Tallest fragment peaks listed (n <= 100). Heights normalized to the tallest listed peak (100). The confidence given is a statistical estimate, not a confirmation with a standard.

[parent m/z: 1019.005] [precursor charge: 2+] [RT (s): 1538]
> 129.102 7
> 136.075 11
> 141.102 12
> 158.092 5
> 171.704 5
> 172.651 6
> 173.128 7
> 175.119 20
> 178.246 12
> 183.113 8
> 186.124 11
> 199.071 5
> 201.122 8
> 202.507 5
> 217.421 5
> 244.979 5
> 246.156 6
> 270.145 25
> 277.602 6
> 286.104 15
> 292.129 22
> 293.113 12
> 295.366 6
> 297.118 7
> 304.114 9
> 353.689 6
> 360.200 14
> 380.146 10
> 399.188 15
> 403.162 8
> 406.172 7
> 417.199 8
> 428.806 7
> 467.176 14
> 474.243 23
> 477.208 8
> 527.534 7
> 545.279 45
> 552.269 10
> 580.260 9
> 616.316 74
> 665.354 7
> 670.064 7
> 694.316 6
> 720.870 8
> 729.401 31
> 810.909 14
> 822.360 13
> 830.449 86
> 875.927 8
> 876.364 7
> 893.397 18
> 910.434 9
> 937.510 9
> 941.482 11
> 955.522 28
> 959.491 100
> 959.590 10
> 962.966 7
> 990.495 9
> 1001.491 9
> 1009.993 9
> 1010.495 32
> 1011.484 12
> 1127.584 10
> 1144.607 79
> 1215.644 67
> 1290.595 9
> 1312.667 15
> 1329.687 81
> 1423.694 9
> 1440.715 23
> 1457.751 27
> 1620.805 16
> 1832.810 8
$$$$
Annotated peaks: 175.119 y1 +R, 246.156 y2 +A, 360.200 y3 +N, 474.243 y4 +N, 545.279 y5 +A, 616.316 y6 +A, 729.401 y7 +I, 830.449 y8 +T, 959.491 y9 +E, 1144.607 y10 +K[Carbamidomethyl], 1215.644 y11 +A, 1329.687 y12 +N, 665.354 y12²⁺, 1457.751 y13 +Q, 1620.805 y14 +Y, 810.909 y14²⁺, 201.122 b2 +LS, 417.199 b4 +SE, 580.260 b5 +Y, 822.360 b7 +QN, 893.397 b8 +A, 158.092 y1-NH3, 941.482 y9-H2O, 1127.584 y10-NH3, 1312.667 y12-NH3, 1440.715 y13-NH3, 720.870 y13-NH3²⁺, 910.434 y16-NH3²⁺, 183.113 b2-H2O, 270.145 b3-H2O, 399.188 b4-H2O, 1290.595 b11-H2O, 173.128 a2, 552.269 a5, 1009.993 p-H2O²⁺, 1010.495 p-NH3²⁺, 286.104 internal SSE-H2O, 292.129 internal YQ, 293.113 internal EY, 304.114 internal SSE, 380.146 internal SEY, 406.172 internal YQN, 467.176 internal SSEY, 477.208 internal YQNA, 136.075 Imm-Y
Possible identities:
1. LSSEYQNAK[Carbamidomethyl]ETIAANNAR (confidence 0.90)
Theoretical neutral mass: 2035.9923 Da
Explained intensity: 81%
Bonds covered: 15 of 17
Observed mass: 2035.995 Da

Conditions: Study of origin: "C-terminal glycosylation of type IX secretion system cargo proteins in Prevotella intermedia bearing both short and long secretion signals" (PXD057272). Source species: Prevotella intermedia ATCC 25611 = DSM 20706. Recorded for this sample: strain: ATCC 25611; medium: brain-heart infusion and tryptic soy broth with hemin, vitamin K and cysteine; time: 24 h growth. Proteins were proteolysed with trypsin. What were the spectra measured on? Orbitrap Fusion Lumos.